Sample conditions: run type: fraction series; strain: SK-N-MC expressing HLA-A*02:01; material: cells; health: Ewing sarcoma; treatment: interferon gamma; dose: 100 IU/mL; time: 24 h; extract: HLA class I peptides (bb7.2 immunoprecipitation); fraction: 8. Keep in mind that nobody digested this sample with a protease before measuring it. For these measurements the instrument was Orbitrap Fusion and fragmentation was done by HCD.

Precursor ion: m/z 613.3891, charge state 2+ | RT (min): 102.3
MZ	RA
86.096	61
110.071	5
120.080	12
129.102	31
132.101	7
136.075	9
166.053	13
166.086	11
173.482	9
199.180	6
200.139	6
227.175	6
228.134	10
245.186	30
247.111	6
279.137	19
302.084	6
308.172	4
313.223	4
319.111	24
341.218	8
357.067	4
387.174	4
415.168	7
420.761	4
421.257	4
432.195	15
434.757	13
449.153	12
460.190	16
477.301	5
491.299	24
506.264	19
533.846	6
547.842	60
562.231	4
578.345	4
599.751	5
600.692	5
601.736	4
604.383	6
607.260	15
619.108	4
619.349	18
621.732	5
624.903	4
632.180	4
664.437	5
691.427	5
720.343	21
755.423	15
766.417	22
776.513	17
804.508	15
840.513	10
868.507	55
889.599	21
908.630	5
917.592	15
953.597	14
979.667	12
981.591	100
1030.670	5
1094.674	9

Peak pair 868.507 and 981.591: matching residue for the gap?
Taking the difference yields 113.084, in agreement with leucine or isoleucine (L/I), residue mass 113.084.

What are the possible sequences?
VM[+15.9949]APRALLLLL - secure, 99%

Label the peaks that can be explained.
132.10 is y1, 245.19 is y2, 908.63 is y8, 979.67 is y9, 247.11 is b2, 755.42 is b7, 868.51 is b8, 434.76 is b8²⁺, 981.59 is b9, 491.30 is b9²⁺, 1094.67 is b10, 547.84 is b10²⁺, 227.18 is y2-H2O, 578.35 is b6-CH4SO, 691.43 is b7-CH4SO, 804.51 is b8-CH4SO, 917.59 is b9-CH4SO, 1030.67 is b10-CH4SO, 840.51 is a8, 953.60 is a9, 604.38 is precursor-H2O²⁺, 86.10 is imm(L/I)

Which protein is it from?
HLA class I histocompatibility antigen, C alpha chain (HLA-C, P10321), residues 3 to 13.